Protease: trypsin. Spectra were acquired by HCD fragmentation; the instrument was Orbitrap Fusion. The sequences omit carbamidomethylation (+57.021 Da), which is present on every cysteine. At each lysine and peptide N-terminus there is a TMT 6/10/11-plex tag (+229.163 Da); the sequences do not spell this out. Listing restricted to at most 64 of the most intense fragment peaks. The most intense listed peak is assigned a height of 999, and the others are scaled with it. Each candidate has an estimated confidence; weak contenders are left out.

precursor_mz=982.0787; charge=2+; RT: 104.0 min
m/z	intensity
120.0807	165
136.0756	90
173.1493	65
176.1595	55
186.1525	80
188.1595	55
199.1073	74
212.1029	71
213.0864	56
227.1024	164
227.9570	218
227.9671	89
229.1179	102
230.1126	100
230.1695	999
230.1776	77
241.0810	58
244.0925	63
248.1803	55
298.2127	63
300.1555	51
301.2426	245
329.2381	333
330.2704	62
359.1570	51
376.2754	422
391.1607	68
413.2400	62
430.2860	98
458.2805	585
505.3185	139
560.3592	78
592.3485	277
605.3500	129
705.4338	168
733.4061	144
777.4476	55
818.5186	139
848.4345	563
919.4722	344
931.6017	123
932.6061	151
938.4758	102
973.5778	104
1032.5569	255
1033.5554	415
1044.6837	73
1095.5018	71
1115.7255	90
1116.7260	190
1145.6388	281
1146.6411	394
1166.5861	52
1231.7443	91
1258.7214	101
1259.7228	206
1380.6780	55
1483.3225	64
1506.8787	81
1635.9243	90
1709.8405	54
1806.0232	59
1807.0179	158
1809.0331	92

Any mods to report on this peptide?
No modification to report.

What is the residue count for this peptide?
13 amino acid residues.

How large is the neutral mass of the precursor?
1962.143 Da, the result of (m/z minus 1.00728) times 2.

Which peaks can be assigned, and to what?
y1 +K (376.2754); y2 +E (505.3185); y3 +S (592.3485); y4 +L (705.4338); y5 +L (818.5186); y6 +L (931.6017); y7 +L (1044.6837); y8 +A (1115.7255); b1 +V (329.2381); b2 +E (458.2805); b3 +F (605.3500); b4 +Q (733.4061); b5 +D (848.4345); b6 +A (919.4722); b7 +L (1032.5569); b8 +L (1145.6388); b9 +L (1258.7214); a1 (301.2426); a2 (430.2860); internal-QD (244.0925); internal-ALL (298.2127); internal-DAL (300.1555); internal-FQD (391.1607); internal-DALL (413.2400); imm. F (120.0807); whole tag (230.1695); b8 isotope (1146.6411)

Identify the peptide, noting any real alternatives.
1. VEFQDALLLLSEK, high

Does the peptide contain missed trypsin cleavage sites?
The peptide contains none.

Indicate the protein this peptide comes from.
Heat shock protein 60A (Hsp60A, O02649), residues 233 to 245.